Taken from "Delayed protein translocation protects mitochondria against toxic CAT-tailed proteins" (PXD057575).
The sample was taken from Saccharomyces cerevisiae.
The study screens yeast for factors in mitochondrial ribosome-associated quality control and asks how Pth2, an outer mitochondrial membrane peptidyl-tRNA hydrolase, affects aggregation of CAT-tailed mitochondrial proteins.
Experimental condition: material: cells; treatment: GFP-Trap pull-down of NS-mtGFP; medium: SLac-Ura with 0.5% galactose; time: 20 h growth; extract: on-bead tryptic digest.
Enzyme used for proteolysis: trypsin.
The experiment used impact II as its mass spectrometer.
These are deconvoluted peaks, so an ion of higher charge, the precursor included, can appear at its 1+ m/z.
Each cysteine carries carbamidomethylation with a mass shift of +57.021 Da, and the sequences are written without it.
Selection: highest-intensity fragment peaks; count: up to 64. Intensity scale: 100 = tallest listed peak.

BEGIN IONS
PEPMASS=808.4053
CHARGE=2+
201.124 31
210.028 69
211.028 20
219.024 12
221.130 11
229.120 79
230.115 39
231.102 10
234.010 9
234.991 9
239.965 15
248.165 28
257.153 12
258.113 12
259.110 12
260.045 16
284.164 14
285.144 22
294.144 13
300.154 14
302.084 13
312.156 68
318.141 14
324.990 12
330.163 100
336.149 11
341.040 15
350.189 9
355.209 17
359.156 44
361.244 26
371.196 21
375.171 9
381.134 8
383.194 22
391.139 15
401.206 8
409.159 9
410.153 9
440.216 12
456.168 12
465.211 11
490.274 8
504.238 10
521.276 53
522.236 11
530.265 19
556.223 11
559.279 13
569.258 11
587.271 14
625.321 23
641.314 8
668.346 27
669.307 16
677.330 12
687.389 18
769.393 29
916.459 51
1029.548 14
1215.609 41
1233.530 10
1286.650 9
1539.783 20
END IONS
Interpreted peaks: y(2) +TK (248.165), y(3) +L (361.244), y(4) +C (521.276), y(5) +F (668.346), y(6) +T (769.393), y(7) +F (916.459), y(8) +I (1029.548), y(10) +GE (1215.609), y(11) +A (1286.650), b(2) +DL (229.120), b(3) +T (330.163), b(4) +A (401.206), b(6) +GE (587.271), b(3)-H2O (312.156), b(4)-H2O (383.194), b(5)-H2O (440.216), b(6)-H2O (569.258), a(2) (201.124), a(6) (559.279), int. TAG (230.115), int. GEI (300.154), int. TAGE (359.156), int. AGEI (371.196), int. CLT (375.171), int. TFC (409.159), int. TFCL (522.236), int. FTFC (556.223)
Leading candidate: DLTAGEIFTFCLTK
Certainty: high, 99%
Other candidates: -
Precursor error: -0.2 ppm
Share of listed intensity explained: 59%
Bonds covered: 10 of 13
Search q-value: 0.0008
Source protein: Ribosome biogenesis ATPase RIX7 (RIX7, Q07844)
Residues: 67-80
Observed mass: 1614.796 Da